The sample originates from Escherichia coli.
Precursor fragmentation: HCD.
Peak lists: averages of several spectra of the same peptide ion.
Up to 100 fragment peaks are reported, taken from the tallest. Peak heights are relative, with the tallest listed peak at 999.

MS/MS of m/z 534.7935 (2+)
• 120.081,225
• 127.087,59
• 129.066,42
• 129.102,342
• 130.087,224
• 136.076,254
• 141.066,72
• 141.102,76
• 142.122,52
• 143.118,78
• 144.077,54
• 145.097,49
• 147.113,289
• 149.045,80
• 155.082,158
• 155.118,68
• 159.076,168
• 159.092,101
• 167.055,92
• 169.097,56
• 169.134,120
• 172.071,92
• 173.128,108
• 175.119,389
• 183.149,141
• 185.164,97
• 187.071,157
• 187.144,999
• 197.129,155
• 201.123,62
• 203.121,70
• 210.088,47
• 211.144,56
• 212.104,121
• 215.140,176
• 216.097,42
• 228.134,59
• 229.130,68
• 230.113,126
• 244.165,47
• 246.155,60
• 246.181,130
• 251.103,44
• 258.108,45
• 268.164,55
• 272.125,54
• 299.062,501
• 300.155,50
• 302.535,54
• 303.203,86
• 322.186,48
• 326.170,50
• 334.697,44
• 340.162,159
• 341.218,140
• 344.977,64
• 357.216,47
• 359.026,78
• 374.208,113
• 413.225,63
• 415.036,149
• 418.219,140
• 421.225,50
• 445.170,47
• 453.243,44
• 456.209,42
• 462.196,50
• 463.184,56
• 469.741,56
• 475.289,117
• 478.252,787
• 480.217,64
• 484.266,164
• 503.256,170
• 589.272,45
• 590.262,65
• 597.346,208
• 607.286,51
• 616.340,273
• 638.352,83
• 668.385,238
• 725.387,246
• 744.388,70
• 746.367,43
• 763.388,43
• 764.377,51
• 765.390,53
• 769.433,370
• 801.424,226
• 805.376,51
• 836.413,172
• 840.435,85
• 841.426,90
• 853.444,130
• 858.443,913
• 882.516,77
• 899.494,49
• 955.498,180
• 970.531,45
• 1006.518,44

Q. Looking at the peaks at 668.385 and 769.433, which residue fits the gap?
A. Observed difference: 101.048. Matching residue: threonine (T). Residue mass: 101.048.

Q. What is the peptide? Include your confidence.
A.
1) GEITALAHTR | almost certain

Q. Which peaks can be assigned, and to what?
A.
mz,ion
159.076,a2
175.119,y1
187.071,b2
300.155,b3
334.697,y6^2+
413.225,y3
484.266,y4
597.346,y5
638.352,b7-18
668.385,y6
769.433,y7
882.516,y8
Likely also present: LPGGQLEQAR, 2+, precursor 534.79. Ions: b2 211.144, y2 246.155, b3 268.164, b5 453.243, y4 503.256, y5 616.340, y7 801.424, y8 858.443, y9 955.498